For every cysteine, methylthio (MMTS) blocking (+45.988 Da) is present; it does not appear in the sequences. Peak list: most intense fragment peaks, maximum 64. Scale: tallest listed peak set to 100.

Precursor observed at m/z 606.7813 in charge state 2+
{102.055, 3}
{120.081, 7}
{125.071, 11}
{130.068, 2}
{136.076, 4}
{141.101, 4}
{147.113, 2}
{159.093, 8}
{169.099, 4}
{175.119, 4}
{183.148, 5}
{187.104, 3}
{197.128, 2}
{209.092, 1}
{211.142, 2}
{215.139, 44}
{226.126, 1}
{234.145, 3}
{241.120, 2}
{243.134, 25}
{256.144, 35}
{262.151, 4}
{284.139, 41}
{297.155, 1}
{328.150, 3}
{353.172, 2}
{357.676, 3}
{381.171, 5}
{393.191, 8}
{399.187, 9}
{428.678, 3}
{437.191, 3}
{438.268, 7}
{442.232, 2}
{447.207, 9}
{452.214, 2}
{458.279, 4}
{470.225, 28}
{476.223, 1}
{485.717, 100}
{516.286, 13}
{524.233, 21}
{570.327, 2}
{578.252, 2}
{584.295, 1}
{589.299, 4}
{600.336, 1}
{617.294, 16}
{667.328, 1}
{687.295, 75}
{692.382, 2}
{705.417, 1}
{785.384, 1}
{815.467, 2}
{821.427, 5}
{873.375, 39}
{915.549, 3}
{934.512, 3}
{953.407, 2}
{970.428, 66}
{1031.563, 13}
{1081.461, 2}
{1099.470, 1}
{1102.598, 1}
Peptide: LEPWYMMSR
Confidence: 99%
Also possible: nothing close
Mods: none | Chemical formula: C55H81N13O14S2 | Mass error: +1.1 ppm | Cleavages seen: 8 of 8 | Observed mass: 1211.548 Da | Order not fixed by the main ion series: none
Annotation:
  175.12 y1
  262.15 y2
  393.19 y3
  524.23 y4
  687.30 y5
  873.38 y6
  437.19 y6(2+)
  970.43 y7
  485.72 y7(2+)
  1099.47 y8
  243.13 b2
  428.68 y6-NH3(2+)
  953.41 y7-NH3
  1081.46 y8-H2O
  215.14 a2
  256.14 int. PW-CO
  284.14 int. PW
  102.06 imm E
  136.08 imm Y
  159.09 imm W

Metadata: Organism(s): Paramecium triaurelia. Recorded for this sample: strain: 51; material: whole cells; time: about 1.5 h before onset of autogamy; extract: anti-FLAG immunoprecipitation. The digestion used trypsin. The mass spectrometer used for acquisition was LTQ Orbitrap Elite.